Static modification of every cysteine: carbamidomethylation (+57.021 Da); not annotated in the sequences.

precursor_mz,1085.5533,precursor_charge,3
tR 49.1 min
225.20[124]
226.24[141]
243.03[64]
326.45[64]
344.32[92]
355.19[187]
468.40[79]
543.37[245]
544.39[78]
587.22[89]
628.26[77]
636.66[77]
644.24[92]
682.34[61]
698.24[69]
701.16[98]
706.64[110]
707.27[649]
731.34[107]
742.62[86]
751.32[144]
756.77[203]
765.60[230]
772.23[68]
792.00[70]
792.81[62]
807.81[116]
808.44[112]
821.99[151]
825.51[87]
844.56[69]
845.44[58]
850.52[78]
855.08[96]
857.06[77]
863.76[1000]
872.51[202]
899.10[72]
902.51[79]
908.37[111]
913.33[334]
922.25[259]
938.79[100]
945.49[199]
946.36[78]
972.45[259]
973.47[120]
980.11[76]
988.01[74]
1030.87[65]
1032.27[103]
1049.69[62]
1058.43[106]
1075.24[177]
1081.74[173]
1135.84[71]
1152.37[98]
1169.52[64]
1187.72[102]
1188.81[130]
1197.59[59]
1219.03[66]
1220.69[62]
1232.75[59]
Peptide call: [Acetyl]-SITKDTHFPSDEELTVPQEITLSTPWLK
Certainty: very strong
Could also be: n/a
Modified residues: acetylation on the N-terminus
Elemental formula: C147H228N34O49
Calculated mass: 3253.6394 Da
Cleavages seen: 13 of 27
Protein's organism: Caenorhabditis elegans
Neutral mass: 3253.638 Da
Residues the ladder does not order: S1-D5, T6-H7, P9-E13, P17-Q18, E19-I20, P25-K28
Peak identities:
m/z 543.37: y4+
m/z 544.39: y4+ 13C
m/z 587.22: b5+
m/z 644.24: y5+
m/z 707.27: y12++
m/z 731.34: y6+
m/z 821.99: b14++
m/z 825.51: b7+
m/z 844.56: y7+
m/z 863.76: y15++
m/z 872.51: b15++
m/z 913.33: b16-H2O++ or b16-NH3++
m/z 922.25: b16++
m/z 945.49: y8+
m/z 946.36: y8+ 13C
m/z 972.45: b8+
m/z 973.47: b8+ 13C
m/z 1169.52: y10-H2O+
m/z 1187.72: y10+

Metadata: Origin (species): Caenorhabditis elegans. The study profiles the amyloid proteome of Caenorhabditis elegans, comparing wild-type (N2) worms with an mstr strain. Amyloids were enriched from young adult worms and analysed by bottom-up proteomics. Sample details: strain: N2; genotype: wild type; material: whole worms; time: young adult; extract: amyloid enrichment (water-recovered, NaCl-precipitated insoluble fraction). For digestion, trypsin was used. MS instrument: Orbitrap Fusion Lumos | fragmentation: HCD. Fragments were measured at unit resolution, so match them within 0.5 m/z.